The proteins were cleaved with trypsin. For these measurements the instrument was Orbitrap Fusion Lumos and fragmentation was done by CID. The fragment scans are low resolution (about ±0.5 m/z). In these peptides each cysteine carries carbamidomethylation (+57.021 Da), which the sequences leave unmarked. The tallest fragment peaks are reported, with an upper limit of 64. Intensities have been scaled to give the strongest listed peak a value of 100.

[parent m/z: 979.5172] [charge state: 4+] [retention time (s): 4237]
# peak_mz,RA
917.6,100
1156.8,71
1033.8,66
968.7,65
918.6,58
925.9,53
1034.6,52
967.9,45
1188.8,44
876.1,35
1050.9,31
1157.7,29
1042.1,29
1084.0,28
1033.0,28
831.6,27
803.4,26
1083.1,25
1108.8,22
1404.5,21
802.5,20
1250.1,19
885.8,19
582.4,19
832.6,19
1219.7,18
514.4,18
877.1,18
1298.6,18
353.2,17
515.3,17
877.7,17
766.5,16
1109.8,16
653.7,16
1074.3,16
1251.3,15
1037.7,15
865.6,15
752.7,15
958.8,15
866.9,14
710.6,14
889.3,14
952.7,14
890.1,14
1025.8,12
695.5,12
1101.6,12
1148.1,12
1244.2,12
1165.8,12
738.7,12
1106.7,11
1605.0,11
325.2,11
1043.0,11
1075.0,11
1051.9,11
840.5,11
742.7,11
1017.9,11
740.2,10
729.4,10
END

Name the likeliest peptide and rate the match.
APAIATGLAVSRPDLAVFVMTGDGDALSIGGNHLIHAMR
How sure: 99%

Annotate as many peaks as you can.
a4 325.2, b4 353.2, y4 514.4, b7 582.4, b8 695.5, y6 740.2, b9 766.5, b17++ 802.5, y16++ 831.6, b10 865.6, b18++ 876.1, y18++ 917.6, b19++ 925.9, b11 952.7, y19++ 967.9, y29+++ 1017.9, y20++ 1033.8, y30+++ 1050.9, y21-H2O++ or y31+++ 1074.3, y21++ 1083.1, b12 1108.8, b12 isotope 1109.8, y22++ 1156.8, y25++ 1298.6, y27++ 1404.5, y15 1605.0

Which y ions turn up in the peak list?
y4, y6, y15, y16, y18, y19, y20, y21, y22, y25, y27, y29 and y30.

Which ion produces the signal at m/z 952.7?
The ion b11 accounts for m/z 952.7: the first 11 residues (APAIATGLAVS), charge 1+.

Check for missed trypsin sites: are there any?
It has none.